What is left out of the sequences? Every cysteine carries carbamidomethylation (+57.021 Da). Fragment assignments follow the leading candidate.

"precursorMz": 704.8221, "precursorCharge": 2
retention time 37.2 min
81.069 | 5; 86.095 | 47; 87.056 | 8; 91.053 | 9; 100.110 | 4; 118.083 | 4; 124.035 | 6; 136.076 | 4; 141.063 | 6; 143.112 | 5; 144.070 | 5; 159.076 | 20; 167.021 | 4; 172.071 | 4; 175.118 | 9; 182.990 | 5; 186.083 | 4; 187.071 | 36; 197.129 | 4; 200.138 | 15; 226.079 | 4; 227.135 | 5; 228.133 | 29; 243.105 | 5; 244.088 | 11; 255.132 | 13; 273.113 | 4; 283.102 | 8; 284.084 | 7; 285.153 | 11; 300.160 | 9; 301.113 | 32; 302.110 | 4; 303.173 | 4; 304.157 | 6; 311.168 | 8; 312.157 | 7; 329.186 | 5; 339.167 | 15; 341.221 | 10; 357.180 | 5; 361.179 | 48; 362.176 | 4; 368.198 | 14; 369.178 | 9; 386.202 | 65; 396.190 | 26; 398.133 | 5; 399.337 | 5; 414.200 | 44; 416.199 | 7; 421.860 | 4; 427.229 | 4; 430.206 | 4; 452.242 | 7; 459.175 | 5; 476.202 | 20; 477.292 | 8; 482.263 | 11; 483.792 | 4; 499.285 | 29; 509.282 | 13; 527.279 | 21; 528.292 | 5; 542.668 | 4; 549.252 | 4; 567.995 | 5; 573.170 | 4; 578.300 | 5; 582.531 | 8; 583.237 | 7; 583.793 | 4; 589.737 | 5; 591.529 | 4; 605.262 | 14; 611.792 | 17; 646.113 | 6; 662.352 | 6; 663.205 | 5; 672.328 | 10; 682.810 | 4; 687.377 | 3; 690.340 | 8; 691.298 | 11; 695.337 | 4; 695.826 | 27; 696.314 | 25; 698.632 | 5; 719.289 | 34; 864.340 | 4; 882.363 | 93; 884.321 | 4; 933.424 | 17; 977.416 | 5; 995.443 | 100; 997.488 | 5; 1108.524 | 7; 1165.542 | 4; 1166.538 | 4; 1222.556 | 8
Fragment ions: y(1) +R at 175.12; y(2) +E at 304.16; y(3) +G at 361.18; y(4) +D at 476.20; y(5) +E at 605.26; y(6) +N at 719.29; y(7) +Y at 882.36; y(8) +L at 995.44; y(9) +I at 1108.52; y(10) +G at 1165.54; y(11) +G at 1222.56; y(11)(2+) at 611.79; b(2) +GE at 187.07; b(3) +G at 244.09; b(4) +G at 301.11; b(5) +I at 414.20; b(6) +L at 527.28; b(7) +Y at 690.34; b(9) +NE at 933.42; y(4)-NH3 at 459.18; y(7)-H2O at 864.34; y(8)-H2O at 977.42; b(3)-H2O at 226.08; b(4)-H2O at 283.10; b(5)-H2O at 396.19; b(6)-H2O at 509.28; b(7)-H2O at 672.33; a(2) at 159.08; a(5) at 386.20; a(6) at 499.29; prec-H2O(2+) at 695.83; prec-NH3(2+) at 696.31; internal GGI at 228.13; imm. L/I at 86.10; imm. N at 87.06; imm. Y at 136.08; y(10)+i at 1166.54
Top candidate: GEGGILYNEDGER [firm]
Modified residues: none
Chemical formula: C58H89N17O24
Precursor error: +2.1 ppm
Intensity explained: 69%
Backbone bonds with an ion: 11 of 12
Protein's organism: Haloferax mediterranei
Order taken from the database: G1-E2

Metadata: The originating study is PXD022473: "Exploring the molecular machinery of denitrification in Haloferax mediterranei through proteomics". Biological source: Haloferax mediterranei ATCC 33500. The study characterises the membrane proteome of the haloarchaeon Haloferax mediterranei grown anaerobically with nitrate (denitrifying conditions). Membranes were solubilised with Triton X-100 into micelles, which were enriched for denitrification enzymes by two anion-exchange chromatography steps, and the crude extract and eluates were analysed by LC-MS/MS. Recorded for this sample: strain: R-4 (ATCC 33500); material: membrane fraction (detergent micelles); genotype: wild type; treatment: anaerobic with 50 mM nitrate (denitrifying); time: 6 days anaerobic incubation; medium: 20% salt water with 0.5% yeast extract; extract: Triton X-100 solubilised membrane proteins; method: reversed-phase peptide LC, positive ESI QTOF, Auto MS/MS. The peptides result from digestion with trypsin. Spectra were acquired by CID fragmentation.